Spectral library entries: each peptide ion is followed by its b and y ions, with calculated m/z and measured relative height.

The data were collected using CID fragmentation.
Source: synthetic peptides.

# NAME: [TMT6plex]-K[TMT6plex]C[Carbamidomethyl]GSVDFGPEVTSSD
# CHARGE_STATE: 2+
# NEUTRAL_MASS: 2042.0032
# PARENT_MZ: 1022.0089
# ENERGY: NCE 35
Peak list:
- 409.1565=20 (y4)
- 508.2249=10 (y5)
- 587.4281=90 (b1)
- 626.8417=140 (b7 2+)
- 655.3524=220 (b8 2+)
- 703.8788=70 (b9 2+)
- 734.3203=80 (y7)
- 747.4587=20 (b2)
- 768.4001=839 (b10 2+)
- 791.3417=70 (y8)
- 804.4802=260 (b3)
- 817.9343=859 (b11 2+)
- 868.4581=250 (b12 2+)
- 891.5123=80 (b4)
- 911.9741=110 (b13 2+)
- 938.4102=300 (y9)
- 955.4901=100 (b14 2+)
- 990.5807=210 (b5)
- 1053.4371=20 (y10)
- 1105.6075=999 (b6)
- 1152.5055=10 (y11)
- 1252.6760=300 (b7)
- 1309.6975=240 (b8)
- 1456.5897=10 (y14)
- 1535.7928=50 (b10)
- 1634.8612=40 (b11)
END

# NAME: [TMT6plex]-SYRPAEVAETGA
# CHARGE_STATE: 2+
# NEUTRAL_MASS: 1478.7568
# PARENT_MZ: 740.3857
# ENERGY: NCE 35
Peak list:
- 248.1241=120 (y3)
- 317.2022=30 (b1)
- 377.1667=20 (y4)
- 448.2038=10 (y5)
- 467.2532=170 (b6 2+)
- 480.2656=30 (b2)
- 500.7565=60 (y10 2+)
- 516.7874=110 (b7 2+)
- 547.2722=30 (y6)
- 552.3060=190 (b8 2+)
- 582.2882=20 (y11 2+)
- 616.8273=999 (b9 2+)
- 636.3667=160 (b3)
- 667.3511=569 (b10 2+)
- 676.3148=170 (y7)
- 695.8618=500 (b11 2+)
- 733.4194=30 (b4)
- 804.4565=30 (b5)
- 844.4047=50 (y9)
- 933.4991=160 (b6)
- 1000.5058=40 (y10)
- 1032.5675=110 (b7)
- 1103.6046=90 (b8)
- 1163.5691=30 (y11)
- 1232.6472=150 (b9)
- 1333.6949=10 (b10)
END

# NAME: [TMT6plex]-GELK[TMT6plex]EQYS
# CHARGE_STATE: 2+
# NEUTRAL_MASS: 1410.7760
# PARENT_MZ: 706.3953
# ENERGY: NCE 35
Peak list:
- 287.1917=30 (b1)
- 416.2343=150 (b2)
- 443.7917=180 (b4 2+)
- 508.3130=529 (b5 2+)
- 526.2144=20 (y4)
- 529.3184=60 (b3)
- 563.3031=20 (y7 2+)
- 572.3423=999 (b6 2+)
- 653.8740=909 (b7 2+)
- 883.4723=80 (y5)
- 886.5762=30 (b4)
- 996.5563=130 (y6)
- 1015.6188=40 (b5)
- 1125.5989=30 (y7)
- 1143.6774=10 (b6)
END

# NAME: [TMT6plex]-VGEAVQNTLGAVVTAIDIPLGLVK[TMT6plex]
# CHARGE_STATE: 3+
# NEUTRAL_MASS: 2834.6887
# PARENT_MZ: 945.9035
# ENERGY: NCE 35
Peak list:
- 376.2757=165 (y1)
- 386.2601=21 (b2)
- 428.2969=21 (y6 2+)
- 475.3441=82 (y2)
- 484.8389=51 (y7 2+)
- 515.3027=31 (b3)
- 588.4282=41 (y3)
- 634.4130=21 (y10 2+)
- 645.4497=134 (y4)
- 734.4710=360 (y12 2+)
- 758.5338=21 (y5)
- 784.0052=41 (y13 2+)
- 813.4668=51 (b6)
- 819.5238=21 (y14 2+)
- 848.0345=31 (y15 2+)
- 855.5865=999 (y6)
- 904.5765=51 (y16 2+)
- 927.5097=299 (b7)
- 968.6706=196 (y7)
- 1012.1219=41 (y18 2+)
- 1028.5574=82 (b8)
- 1083.6975=299 (y8)
- 1125.6853=21 (y20 2+)
- 1141.6415=72 (b9)
- 1196.7816=216 (y9)
- 1198.6630=51 (b10)
- 1225.7252=10 (y22 2+)
- 1267.8187=82 (y10)
- 1269.7001=82 (b11)
- 1368.8663=124 (y11)
- 1467.9348=51 (y12)
- 1568.8845=21 (b14)
- 1868.0327=10 (b17)
- 1981.1167=31 (b18)
END

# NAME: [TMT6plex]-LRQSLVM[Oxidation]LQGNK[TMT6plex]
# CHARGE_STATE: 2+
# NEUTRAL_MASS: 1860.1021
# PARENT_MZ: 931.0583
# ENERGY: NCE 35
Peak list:
- 376.2757=999 (y1)
- 463.8029=999 (b6 2+)
- 499.3554=500 (b2)
- 547.3401=999 (y3)
- 675.3987=500 (y4)
- 743.4241=500 (b11 2+)
- 827.5300=500 (b5)
- 1485.8409=999 (b11)
END

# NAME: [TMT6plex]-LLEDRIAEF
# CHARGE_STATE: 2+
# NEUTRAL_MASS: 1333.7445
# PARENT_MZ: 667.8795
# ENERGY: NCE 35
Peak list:
- 343.2543=110 (b1)
- 428.7581=130 (b5 2+)
- 456.3383=90 (b2)
- 479.2500=10 (y4)
- 485.3002=30 (b6 2+)
- 520.8187=130 (b7 2+)
- 585.3809=999 (b3)
- 635.3511=330 (y5)
- 700.4079=310 (b4)
- 750.3781=220 (y6)
- 856.5090=10 (b5)
- 879.4207=60 (y7)
- 992.5048=140 (y8)
- 1040.6301=20 (b7)
END

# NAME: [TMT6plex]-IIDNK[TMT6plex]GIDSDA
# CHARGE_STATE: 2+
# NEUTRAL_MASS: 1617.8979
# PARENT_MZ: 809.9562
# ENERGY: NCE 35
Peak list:
- 343.2543=60 (b1)
- 407.1409=50 (y4)
- 456.3383=40 (b2)
- 520.2249=20 (y5)
- 521.8367=50 (b5 2+)
- 550.3474=50 (b6 2+)
- 571.3653=360 (b3)
- 606.8895=80 (b7 2+)
- 638.8328=10 (y10 2+)
- 664.4030=999 (b8 2+)
- 685.4082=70 (b4)
- 707.9189=60 (b9 2+)
- 765.4324=899 (b10 2+)
- 934.5043=30 (y7)
- 1048.5472=270 (y8)
- 1099.6876=10 (b6)
- 1163.5742=40 (y9)
- 1276.6582=60 (y10)
END

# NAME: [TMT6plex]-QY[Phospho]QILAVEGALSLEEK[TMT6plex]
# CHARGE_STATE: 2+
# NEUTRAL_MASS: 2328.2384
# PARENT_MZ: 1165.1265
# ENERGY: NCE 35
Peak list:
- 358.2288=20 (b1)
- 376.2757=120 (y1)
- 505.3183=90 (y2)
- 601.2584=50 (b2)
- 602.8348=10 (y9 2+)
- 634.3609=90 (y3)
- 687.8875=40 (y11 2+)
- 729.3170=120 (b3)
- 744.4296=40 (y12 2+)
- 747.4450=80 (y4)
- 834.4770=210 (y5)
- 842.4011=220 (b4)
- 947.5611=150 (y6)
- 955.4852=270 (b5)
- 986.5157=10 (y15 2+)
- 1018.5982=80 (y7)
- 1026.5222=340 (b6)
- 1075.6196=340 (y8)
- 1125.5907=999 (b7)
- 1204.6622=330 (y9)
- 1254.6333=190 (b8)
- 1303.7307=220 (y10)
- 1311.6548=60 (b9)
- 1374.7678=240 (y11)
- 1382.6919=90 (b10)
- 1487.8518=170 (y12)
- 1495.7759=110 (b11)
- 1582.8080=10 (b12)
- 1600.9359=40 (y13)
- 1728.9945=30 (y14)
- 1824.9346=30 (b14)
- 1953.9772=50 (b15)
- 1972.0242=20 (y15)
END

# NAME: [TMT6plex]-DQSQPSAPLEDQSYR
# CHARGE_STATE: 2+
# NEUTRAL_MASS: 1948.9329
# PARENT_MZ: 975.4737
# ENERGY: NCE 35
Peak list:
- 345.1971=150 (b1)
- 425.2143=20 (y3)
- 473.2557=140 (b2)
- 553.2729=450 (y4)
- 560.2878=200 (b3)
- 668.2998=170 (y5)
- 688.3463=569 (b4)
- 785.3991=50 (b5)
- 797.3424=30 (y6)
- 803.3788=10 (y14 2+)
- 872.4312=160 (b6)
- 910.4265=20 (y7)
- 943.4683=430 (b7)
- 1007.4792=410 (y8)
- 1078.5164=100 (y9)
- 1153.6051=40 (b9)
- 1165.5483=60 (y10)
- 1262.6012=999 (y11)
- 1282.6477=100 (b10)
- 1390.6598=30 (y12)
- 1397.6746=350 (b11)
- 1477.6918=90 (y13)
- 1525.7332=10 (b12)
- 1605.7504=90 (y14)
- 1775.8285=40 (b14)
END